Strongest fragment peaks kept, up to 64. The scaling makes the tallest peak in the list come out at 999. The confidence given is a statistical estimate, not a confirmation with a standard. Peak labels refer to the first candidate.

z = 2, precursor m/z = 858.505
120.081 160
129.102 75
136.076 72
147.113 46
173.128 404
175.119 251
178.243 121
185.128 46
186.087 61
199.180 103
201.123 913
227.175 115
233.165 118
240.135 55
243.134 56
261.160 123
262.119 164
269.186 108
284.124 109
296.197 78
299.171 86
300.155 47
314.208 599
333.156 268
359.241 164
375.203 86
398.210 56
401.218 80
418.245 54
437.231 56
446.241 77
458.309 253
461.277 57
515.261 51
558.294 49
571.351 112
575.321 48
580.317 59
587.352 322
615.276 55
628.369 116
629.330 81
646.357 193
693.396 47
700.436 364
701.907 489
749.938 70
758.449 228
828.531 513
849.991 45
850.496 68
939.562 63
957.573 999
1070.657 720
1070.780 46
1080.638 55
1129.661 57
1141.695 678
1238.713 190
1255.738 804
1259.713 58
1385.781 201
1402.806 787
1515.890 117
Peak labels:
* 175.119 = y1 +R
* 359.241 = y3 +AL
* 458.309 = y4 +V
* 587.352 = y5 +E
* 700.436 = y6 +I
* 828.531 = y7 +K
* 957.573 = y8 +E
* 1070.657 = y9 +I
* 1141.695 = y10 +A
* 571.351 = y10^2+
* 1255.738 = y11 +N
* 628.369 = y11^2+
* 1402.806 = y12 +F
* 701.907 = y12^2+
* 1515.890 = y13 +I
* 758.449 = y13^2+
* 201.123 = b2 +SL
* 314.208 = b3 +I
* 461.277 = b4 +F
* 575.321 = b5 +N
* 646.357 = b6 +A
* 1129.661 = b10
* 939.562 = y8-18
* 1238.713 = y11-17
* 1385.781 = y12-17
* 693.396 = y12-17^2+
* 749.938 = y13-17^2+
* 296.197 = b3-18
* 558.294 = b5-17
* 629.330 = b6-17
* 173.128 = a2
* 849.991 = precursor-17^2+
* 185.128 = AI internal
* 186.087 = NA internal
* 199.180 = LI-28 internal
* 227.175 = LI internal
* 233.165 = IF-28 internal
* 243.134 = IE internal
* 261.160 = IF internal
* 262.119 = FN internal
* 299.171 = NAI internal
* 300.155 = EVA internal
* 333.156 = FNA internal
* 375.203 = IFN internal
* 446.241 = IFNA internal
* 120.081 = F immonium
* 850.496 = precursor-17^2+ 13C
Assignment: SLIFNAIEKIEVALR (confidence 99%)
Molecular formula: C79H134N20O22
Explained intensity: 91%
Bonds covered: 12 of 14
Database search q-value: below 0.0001
Order not shown by the fragments: S1-L2, A13-L14

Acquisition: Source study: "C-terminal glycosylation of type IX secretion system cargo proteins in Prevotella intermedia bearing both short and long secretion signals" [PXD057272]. The sample derives from Prevotella intermedia ATCC 25611 = DSM 20706. Experimental condition: strain: ATCC 25611; medium: brain-heart infusion and tryptic soy broth with hemin, vitamin K and cysteine; time: 24 h growth. The proteins underwent trypsin digestion. Recorded on Orbitrap Fusion Lumos.